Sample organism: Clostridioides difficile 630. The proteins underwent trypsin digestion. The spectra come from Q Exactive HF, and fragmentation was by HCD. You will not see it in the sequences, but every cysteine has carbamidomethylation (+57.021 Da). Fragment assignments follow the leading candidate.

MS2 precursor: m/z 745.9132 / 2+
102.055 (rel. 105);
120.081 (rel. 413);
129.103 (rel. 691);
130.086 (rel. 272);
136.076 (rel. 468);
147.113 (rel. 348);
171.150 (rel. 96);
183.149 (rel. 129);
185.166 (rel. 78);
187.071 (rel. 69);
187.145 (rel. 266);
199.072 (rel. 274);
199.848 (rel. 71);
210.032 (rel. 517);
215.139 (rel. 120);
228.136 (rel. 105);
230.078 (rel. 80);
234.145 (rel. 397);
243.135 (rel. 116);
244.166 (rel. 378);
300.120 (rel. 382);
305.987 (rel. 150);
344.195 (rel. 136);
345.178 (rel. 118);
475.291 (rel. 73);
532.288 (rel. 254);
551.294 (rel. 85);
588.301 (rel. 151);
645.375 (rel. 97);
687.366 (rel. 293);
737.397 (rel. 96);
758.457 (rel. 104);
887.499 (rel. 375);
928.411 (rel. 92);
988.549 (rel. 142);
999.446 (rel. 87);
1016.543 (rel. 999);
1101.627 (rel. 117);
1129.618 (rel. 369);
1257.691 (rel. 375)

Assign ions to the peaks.
Imm-E: 102.06
Imm-F: 120.08
y1-H2O: 129.10
y1-NH3: 130.09
y1: 147.11
internal LE-CO: 215.14
y2: 234.15
internal LE: 243.14
y3-H2O: 344.20
y3-NH3: 345.18
y4: 475.29
b4: 532.29
b5: 645.38
precursor-NH3++: 737.40
b6: 758.46
b7: 887.50
a8: 988.55
b8: 1016.54
a9: 1101.63
b9: 1129.62
b10: 1257.69

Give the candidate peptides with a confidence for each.
LRFDILEEIQSK (confidence 99%)